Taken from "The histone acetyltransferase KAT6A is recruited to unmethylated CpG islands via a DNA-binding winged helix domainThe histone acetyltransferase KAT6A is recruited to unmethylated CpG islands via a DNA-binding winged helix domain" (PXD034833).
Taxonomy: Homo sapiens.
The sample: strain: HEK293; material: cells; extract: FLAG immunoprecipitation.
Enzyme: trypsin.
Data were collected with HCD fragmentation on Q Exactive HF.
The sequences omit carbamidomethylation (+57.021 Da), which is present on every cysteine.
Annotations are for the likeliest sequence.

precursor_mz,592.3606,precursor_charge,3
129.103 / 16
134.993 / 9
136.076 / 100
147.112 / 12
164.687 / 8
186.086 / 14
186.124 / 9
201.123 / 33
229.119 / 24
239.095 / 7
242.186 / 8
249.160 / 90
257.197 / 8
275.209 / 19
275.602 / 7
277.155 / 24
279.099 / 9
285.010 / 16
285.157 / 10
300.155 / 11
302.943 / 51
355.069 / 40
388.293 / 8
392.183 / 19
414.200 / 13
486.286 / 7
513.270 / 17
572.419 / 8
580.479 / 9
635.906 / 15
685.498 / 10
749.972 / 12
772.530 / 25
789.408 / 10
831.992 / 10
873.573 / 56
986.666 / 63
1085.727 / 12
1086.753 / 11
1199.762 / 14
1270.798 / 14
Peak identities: imm(Y) 136.076; a2 249.160; y9 986.666; y8 873.573; int(SL) 201.123; y7 772.530; b2 277.155; int(DI) 229.119; b3 392.183; y2 275.209; y1-H2O 129.103; y12²⁺ 635.906; y11 1199.762; y12 1270.798; int(AN) 186.086; int(DIAN) 414.200; y10 1085.727; y1 147.112; y14²⁺ 749.972; int(DIA) 300.155; b7 789.408; int(ANV) 285.157; y6 685.498; int(YD) 279.099; y3 388.293; y5 572.419; y2-H2O 257.197; int(IK) 242.186
Best candidate: LYDIANVLTSLALIKK
Reliability: 99%
Elemental formula: C83H143N19O23
Explained intensity: 77%
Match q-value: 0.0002
Source protein: Transcription factor E2F7 (E2F7, Q96AV8)
Protein positions: 335-350
Protein's organism: Homo sapiens
Residues whose order the peaks leave open: L1-Y2, A12-L13